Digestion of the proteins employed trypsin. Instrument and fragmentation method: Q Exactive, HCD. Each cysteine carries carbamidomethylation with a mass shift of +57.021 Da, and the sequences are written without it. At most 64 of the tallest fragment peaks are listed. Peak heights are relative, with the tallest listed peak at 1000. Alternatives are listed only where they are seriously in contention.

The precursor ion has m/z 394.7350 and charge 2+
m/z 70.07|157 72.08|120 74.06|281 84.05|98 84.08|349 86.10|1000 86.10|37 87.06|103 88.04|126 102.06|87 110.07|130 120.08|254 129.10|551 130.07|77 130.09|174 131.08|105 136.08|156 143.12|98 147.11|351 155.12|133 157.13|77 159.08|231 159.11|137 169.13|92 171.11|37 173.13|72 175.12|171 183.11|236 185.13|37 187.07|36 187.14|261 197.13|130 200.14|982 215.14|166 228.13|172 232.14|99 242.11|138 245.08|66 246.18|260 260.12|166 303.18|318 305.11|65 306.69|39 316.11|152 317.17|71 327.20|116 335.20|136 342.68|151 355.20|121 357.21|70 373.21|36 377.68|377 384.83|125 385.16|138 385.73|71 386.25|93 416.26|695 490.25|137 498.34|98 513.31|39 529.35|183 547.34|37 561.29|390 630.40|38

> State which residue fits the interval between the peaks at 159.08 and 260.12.
That is a gap of 101.04, so it matches threonine (T) (residue mass 101.05).

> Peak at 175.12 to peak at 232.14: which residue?
The interval measures 57.02 and matches glycine (G), residue mass 57.02.

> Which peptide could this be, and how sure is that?
TGTILAGR
Confidence: 99%

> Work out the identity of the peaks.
{"175.12": "y1", "232.14": "y2", "303.18": "y3", "416.26": "y4", "529.35": "y5", "630.40": "y6", "159.08": "b2", "260.12": "b3", "373.21": "b4", "306.69": "y6-H2O++", "335.20": "y7-H2O++", "242.11": "b3-H2O", "355.20": "b4-H2O", "74.06": "a1", "131.08": "a2", "385.73": "parent-H2O++", "86.10": "imm(L/I)"}

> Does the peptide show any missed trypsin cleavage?
None.

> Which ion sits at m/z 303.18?
The m/z 303.18 peak is y3, meaning the last 3 residues (AGR), charge 1+.